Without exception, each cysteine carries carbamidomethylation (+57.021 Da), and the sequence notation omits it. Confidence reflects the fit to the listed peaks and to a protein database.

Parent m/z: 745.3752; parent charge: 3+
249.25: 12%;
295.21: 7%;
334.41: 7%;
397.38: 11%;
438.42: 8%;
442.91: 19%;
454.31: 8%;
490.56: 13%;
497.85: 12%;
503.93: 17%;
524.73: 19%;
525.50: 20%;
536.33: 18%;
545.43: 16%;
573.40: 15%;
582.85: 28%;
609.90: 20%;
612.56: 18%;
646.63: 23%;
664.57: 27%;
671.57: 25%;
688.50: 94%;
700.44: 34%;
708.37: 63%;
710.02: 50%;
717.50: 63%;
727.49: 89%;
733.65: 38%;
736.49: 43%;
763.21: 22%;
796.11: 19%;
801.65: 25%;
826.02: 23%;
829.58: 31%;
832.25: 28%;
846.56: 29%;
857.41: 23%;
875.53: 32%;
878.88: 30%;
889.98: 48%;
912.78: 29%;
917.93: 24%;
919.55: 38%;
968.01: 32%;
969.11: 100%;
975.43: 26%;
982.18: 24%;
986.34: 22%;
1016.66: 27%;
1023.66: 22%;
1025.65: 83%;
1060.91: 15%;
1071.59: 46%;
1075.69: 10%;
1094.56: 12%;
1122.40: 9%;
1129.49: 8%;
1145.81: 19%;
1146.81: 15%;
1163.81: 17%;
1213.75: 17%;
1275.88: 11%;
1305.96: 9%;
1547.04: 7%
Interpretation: HYDNGIELEFNTLYQVLR(+10.01) (high)
PTMs: a heavy SILAC label on R18 | Chemical formula: C95[13C]6H150N22[15N]4O31 | Calculated mass: 2233.1043 Da | Error: -0.2 ppm | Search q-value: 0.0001 | Protein match: GTP cyclohydrolase FolE2 (folE2, A6QEL9) | Taxon: Staphylococcus aureus | Precursor neutral mass: 2233.104 Da | Stretches of unproven order: H1-I6, L8-E9, N11-T12
Ion assignments: 969.11 b16^2, 688.50 y5, 1025.65 b17^2, 708.37 b12-H2O^2, 717.50 b12^2, 1071.59 b9, 919.55 b15^2, 700.44 b6, 829.58 b7, 846.56 b14-H2O^2, 1016.66 y8, 801.65 y6, 609.90 b10^2, 525.50 y4, 536.33 b9^2, 1163.81 y9, 573.40 y9-H2O^2, 397.38 y3, 1547.04 b13

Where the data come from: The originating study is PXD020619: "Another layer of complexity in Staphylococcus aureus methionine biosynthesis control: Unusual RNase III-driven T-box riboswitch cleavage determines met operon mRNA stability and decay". The sample is from Staphylococcus aureus subsp. aureus str. Newman. Protein cleavage by trypsin. The fragment scans are low resolution (about ±0.5 m/z).